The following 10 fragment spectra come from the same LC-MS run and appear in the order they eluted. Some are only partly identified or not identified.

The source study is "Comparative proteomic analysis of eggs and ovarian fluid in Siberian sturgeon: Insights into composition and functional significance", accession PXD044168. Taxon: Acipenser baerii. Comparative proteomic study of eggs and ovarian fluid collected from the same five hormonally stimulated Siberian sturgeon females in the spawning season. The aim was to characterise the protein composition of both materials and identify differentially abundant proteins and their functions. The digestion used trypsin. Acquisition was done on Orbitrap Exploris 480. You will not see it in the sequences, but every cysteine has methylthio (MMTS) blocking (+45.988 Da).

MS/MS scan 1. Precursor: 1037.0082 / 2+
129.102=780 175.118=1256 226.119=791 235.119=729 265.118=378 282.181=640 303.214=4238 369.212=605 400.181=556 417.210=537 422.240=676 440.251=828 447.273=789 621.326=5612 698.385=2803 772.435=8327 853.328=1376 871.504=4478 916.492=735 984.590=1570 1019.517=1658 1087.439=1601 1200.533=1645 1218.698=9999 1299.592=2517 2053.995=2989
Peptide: EYAGTSEDPHIVPSIGDKR at M+2, low; EYAGTSEDPHLVPSIGDKR at M+2, low
Leucine and isoleucine cannot be told apart here.
What each peak is, taking the likeliest candidate: 1218.70 y11; 772.44 y7; 871.50 y8; 303.21 y2; 1299.59 b12; 1200.53 b11; 1087.44 b10; 984.59 y9; 853.33 b8; 175.12 y1; 447.27 internal PHIV; 235.12 internal PH; 265.12 a2

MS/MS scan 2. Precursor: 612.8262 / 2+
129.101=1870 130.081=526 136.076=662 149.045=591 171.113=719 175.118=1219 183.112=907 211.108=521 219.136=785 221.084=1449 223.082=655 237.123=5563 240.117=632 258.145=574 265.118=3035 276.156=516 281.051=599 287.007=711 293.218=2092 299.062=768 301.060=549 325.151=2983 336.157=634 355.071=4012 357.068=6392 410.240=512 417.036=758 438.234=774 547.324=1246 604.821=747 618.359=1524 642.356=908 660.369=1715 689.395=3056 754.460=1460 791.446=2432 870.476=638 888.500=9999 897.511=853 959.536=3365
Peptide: TYAPTAASLTAR at M+2, high
What each peak is: 237.12 a2; 689.40 y7; 265.12 b2; 618.36 y6; 547.32 y5; 175.12 y1; 136.08 imm(Y); 870.48 y9-NH3; 336.16 b3

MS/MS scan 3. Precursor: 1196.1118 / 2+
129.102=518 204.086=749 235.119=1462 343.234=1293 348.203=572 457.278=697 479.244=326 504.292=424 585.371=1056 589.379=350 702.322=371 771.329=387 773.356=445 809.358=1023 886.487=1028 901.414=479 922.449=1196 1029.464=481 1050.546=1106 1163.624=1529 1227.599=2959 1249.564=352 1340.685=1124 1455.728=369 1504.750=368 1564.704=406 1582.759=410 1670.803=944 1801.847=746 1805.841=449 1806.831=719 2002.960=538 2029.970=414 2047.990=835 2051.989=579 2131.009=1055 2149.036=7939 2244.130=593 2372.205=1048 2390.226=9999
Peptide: LKPHLMSQDIPEDWDKNPVK at M+1, high
What each peak is: 2390.23 precursor; 2149.04 y18; 1227.60 y10; 1163.62 b10; 235.12 internal PH; 343.23 y3; 1340.69 y11; 1050.55 b9; 585.37 y5; 2131.01 y18-H2O; 886.49 y7; 1670.80 y14; 2047.99 b17; 1801.85 y15; 1806.83 b15+i; 457.28 y4; 2244.13 b19; 2051.99 y17; 348.20 internal PHL; 129.10 y1-H2O; 901.41 y15²⁺; 1805.84 b15; 2029.97 b17-H2O; 771.33 internal PEDWDK; 1455.73 y12; 1504.75 b13; 589.38 b5; 479.24 internal PHLM

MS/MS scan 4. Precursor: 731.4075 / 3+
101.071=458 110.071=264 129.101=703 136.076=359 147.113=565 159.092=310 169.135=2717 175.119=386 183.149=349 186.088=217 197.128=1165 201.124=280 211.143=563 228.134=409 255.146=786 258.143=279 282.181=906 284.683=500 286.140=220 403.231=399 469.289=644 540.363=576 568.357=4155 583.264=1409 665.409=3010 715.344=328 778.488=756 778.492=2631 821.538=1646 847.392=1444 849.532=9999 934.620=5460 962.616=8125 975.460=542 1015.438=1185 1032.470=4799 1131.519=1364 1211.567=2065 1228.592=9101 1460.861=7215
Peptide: RAIQVPLALPVGQNSNEQQK at M+2, high
What each peak is: 849.53 b8; 1228.59 y11; 962.62 b9; 934.62 a9; 1032.47 y9; 568.36 b5; 665.41 b6; 169.14 internal VP-CO; 778.49 b7; 1211.57 y11-NH3; 821.54 a8; 847.39 y7; 1015.44 y9-NH3; 197.13 internal VP; 282.18 internal PLA; 129.10 y1-H2O; 469.29 b4; 540.36 a5; 147.11 y1; 211.14 internal PL; 975.46 y8; 284.68 b5²⁺; 101.07 imm(Q); 228.13 internal QV; 403.23 y3; 183.15 internal PL-CO; 715.34 y6-H2O; 258.14 y2-NH3; 186.09 internal GQ

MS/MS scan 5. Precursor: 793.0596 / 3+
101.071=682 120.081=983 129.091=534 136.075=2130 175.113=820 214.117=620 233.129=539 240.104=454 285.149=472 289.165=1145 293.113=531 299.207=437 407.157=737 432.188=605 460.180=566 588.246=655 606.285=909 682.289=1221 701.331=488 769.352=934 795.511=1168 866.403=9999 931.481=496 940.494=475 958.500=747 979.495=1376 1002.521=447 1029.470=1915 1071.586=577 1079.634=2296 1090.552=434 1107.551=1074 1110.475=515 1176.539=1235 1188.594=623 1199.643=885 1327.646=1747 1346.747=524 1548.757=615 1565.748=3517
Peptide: KAVPAPYSGSLEFYPYSSEQR at M+1, fairly high
What each peak is: 866.40 y7; 136.08 imm(Y); 1029.47 y8; 1176.54 y9; 120.08 imm(F); 769.35 y6; 606.29 y5; 958.50 b10; 101.07 imm(Q); 1071.59 b11; 701.33 y11-NH3²⁺; 940.49 b10-H2O; 299.21 b3

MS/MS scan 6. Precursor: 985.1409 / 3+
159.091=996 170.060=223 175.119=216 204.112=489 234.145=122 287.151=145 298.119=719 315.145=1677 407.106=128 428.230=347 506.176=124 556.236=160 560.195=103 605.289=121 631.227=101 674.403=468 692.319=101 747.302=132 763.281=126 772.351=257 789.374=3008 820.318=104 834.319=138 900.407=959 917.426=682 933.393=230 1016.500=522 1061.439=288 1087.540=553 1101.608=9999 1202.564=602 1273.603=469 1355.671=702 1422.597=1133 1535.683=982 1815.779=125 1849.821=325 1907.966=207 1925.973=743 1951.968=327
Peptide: WQICADAVQPSN[+0.9840]QESKMTLFNRALR, very low; WQICADAVQPSNQESKMTLFN[+0.9840]RALR, very low; WQICADAVQPSNQ[+0.9840]ESKMTLFNRALR, very low
What each peak is, taking the likeliest candidate: 315.15 b2; 159.09 imm(W); 298.12 b2-NH3; 1087.54 y19-NH3²⁺; 428.23 b3; 1061.44 b9; 933.39 b8; 175.12 y1; 287.15 a2; 834.32 b7; 763.28 b6; 1815.78 b16-NH3; 560.20 b4-NH3; 631.23 b5-NH3

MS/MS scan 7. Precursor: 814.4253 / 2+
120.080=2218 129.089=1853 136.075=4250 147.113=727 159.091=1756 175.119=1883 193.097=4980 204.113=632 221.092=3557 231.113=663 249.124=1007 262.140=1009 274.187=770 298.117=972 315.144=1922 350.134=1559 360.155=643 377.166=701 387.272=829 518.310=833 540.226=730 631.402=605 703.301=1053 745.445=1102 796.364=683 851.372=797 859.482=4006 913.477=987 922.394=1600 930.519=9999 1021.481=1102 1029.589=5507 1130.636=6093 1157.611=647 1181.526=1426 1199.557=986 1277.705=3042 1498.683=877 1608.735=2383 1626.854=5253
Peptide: GYEFTVANNLMIVR at M+1, high
What each peak is: 930.52 y8; 1130.64 y10; 1029.59 y9; 193.10 a2; 136.08 imm(Y); 859.48 y7; 221.09 b2; 1277.71 y11; 120.08 imm(F); 175.12 y1; 350.13 b3; 745.45 y6; 249.12 internal FT; 518.31 y4; 387.27 y3; 274.19 y2; 231.11 internal FT-H2O; 631.40 y5

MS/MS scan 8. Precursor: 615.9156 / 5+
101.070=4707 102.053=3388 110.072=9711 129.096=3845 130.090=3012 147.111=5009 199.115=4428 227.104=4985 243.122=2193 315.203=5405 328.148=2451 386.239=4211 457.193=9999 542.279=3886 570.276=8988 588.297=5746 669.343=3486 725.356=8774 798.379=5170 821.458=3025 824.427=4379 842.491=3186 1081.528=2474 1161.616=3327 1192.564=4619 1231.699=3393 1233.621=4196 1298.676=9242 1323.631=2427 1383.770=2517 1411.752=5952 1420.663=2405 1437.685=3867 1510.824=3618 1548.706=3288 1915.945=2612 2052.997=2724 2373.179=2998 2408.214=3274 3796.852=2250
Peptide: PETEIVEILHHLVQNNQEQVHSDAPAK, high
What each peak is: 457.19 b4; 110.07 imm(H); 1298.68 b11; 570.28 b5; 725.36 y7; 1411.75 b12; 588.30 y6; 315.20 y3; 798.38 b7; 147.11 y1; 227.10 b2; 101.07 imm(Q); 1192.56 y11-NH3; 824.43 y8; 386.24 y4; 542.28 a5; 1437.69 y13; 1510.82 b13; 669.34 b6; 1161.62 b10; 1548.71 y14-NH3; 1383.77 a12; 1081.53 y10; 328.15 b3; 1323.63 y12; 1420.66 y13-NH3

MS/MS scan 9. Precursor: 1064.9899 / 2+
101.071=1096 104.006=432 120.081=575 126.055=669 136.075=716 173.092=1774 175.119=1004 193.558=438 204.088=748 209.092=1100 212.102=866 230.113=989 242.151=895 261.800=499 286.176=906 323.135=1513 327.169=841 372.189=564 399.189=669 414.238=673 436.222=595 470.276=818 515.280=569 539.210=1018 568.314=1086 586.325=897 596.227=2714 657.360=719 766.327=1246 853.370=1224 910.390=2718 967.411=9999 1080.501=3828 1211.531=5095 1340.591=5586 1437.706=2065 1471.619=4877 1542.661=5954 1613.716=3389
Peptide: TAIQTAAMEMLGGSGIGSQCR at M+1, high
What each peak is: 967.41 y10; 1542.66 y15; 1340.59 y13; 1211.53 y12; 1471.62 y14; 1080.50 y11; 1613.72 y16; 910.39 y9; 596.23 y5; 173.09 b2; 766.33 y7; 853.37 y8; 101.07 imm(Q); 568.31 b6-H2O; 539.21 y4; 175.12 y1; 230.11 internal QT; 286.18 b3; 586.33 b6; 242.15 internal IQ; 212.10 internal QT-H2O; 657.36 b7; 414.24 b4; 515.28 b5; 372.19 internal QTAA

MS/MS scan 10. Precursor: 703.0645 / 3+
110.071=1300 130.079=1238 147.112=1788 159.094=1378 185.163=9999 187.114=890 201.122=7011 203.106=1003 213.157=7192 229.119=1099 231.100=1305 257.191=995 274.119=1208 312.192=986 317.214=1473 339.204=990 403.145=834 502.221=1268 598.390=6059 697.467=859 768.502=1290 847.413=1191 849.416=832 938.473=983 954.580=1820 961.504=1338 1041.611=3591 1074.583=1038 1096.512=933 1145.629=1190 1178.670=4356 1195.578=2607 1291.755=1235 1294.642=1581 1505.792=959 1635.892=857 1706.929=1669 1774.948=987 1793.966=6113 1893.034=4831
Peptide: VLVSAEDVLHSWAVPALGIK at M+3, high
What each peak is: 185.16 a2; 213.16 b2; 598.39 y6; 1178.67 y11; 1041.61 y10; 954.58 y9; 147.11 y1; 317.21 y3; 159.09 imm(W); 110.07 imm(H); 768.50 y8; 1291.76 y12; 274.12 internal SW; 339.20 internal AVPA; 1774.95 y17-H2O; 697.47 y7; 403.15 internal SAED